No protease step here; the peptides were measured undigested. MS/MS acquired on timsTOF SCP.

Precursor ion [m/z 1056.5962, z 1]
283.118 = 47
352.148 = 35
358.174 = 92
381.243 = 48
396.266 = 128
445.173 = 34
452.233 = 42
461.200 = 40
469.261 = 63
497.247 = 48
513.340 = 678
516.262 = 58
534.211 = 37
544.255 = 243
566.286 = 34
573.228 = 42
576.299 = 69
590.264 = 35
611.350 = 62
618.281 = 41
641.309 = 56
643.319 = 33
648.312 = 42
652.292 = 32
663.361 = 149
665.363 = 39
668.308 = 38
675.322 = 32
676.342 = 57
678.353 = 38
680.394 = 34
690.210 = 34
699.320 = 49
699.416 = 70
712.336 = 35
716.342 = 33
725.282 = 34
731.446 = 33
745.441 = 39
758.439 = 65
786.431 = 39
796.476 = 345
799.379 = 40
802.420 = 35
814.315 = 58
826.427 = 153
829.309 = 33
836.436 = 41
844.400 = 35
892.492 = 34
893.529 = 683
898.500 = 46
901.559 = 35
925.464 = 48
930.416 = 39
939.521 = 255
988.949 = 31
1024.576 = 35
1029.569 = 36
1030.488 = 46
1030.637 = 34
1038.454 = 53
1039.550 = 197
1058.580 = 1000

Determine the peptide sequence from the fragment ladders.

Precursor (1+) at m/z 1056.5962: neutral mass 1055.589 Da.

y fragments, read from the C-terminus, starting with one water and one proton (19.018):
y ion 513.340: +494.322 = an open gap
y ion 699.416: +186.076 = W
y ion 796.476: +97.060 = P
y ion 893.529: +97.053 = P
MH+ - last y ion: 163.07 = Y

Start at 1.007 (a proton) and follow the b series from the N-terminus:
b ion 358.174: +357.167 = an open gap
b ion 544.255: +186.081 = W
b ion 641.309: +97.054 = P
b ion 826.427: +185.118 = perhaps G + K (order unknown)
b ion 939.521: +113.094 = L/I
MH+ minus water minus the last b ion: 99.06 = V

These steps get as far as YPPWP<gap 185.118>LV, leaving the gaps open. Mass does not tell L from I, so L stands for either.

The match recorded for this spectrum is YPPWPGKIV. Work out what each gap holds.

Gap 185.118 -> GK (185.116)
Calculated mass 1055.580 Da; observed 1055.589 Da.

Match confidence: high
Identified fragments: [(358.174, "b3"), (396.266, "internal-PGKI"), (469.261, "internal-WPGK"), (513.340, "y5"), (516.262, "a4"), (544.255, "b4"), (641.309, "b5"), (663.361, "internal-PPWPGK"), (699.416, "y6"), (796.476, "y7"), (826.427, "b7"), (893.529, "y8"), (939.521, "b8"), (1039.550, "p-NH3")]